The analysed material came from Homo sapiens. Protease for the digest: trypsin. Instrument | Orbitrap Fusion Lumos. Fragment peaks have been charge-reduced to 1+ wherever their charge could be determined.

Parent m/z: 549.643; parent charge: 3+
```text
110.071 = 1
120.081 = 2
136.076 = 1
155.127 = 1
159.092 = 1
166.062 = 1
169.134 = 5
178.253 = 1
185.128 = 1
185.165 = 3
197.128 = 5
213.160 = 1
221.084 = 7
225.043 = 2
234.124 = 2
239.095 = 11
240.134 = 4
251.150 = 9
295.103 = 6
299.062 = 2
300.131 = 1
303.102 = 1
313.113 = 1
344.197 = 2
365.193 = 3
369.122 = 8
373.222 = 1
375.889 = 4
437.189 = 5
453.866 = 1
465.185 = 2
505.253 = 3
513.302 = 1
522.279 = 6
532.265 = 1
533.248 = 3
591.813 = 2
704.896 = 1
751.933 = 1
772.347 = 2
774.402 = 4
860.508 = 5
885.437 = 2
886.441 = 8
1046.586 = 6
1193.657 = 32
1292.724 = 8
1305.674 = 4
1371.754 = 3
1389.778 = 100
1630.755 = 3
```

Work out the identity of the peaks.
155.127: y1
860.508: y7
1046.586: y8
1193.657: y9
1292.724: y10
1389.778: y11
751.933: y12²⁺
1371.754: y11-H2O
240.134: b3-H2O
169.134: int(PV-CO)
197.128: int(PV)
344.197: int(PVF)
120.081: imm F
159.092: imm W

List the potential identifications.
- GSIPVFWSQR(+10)PNLK(+8) (prob. 99%)

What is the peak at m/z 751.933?
m/z 751.933 represents y12²⁺, namely the last 12 residues (IPVFWSQRPNLK), charge 2+.

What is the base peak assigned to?
The identity of the m/z 1389.778 peak is y11: the last 11 residues (PVFWSQRPNLK), charge 1+.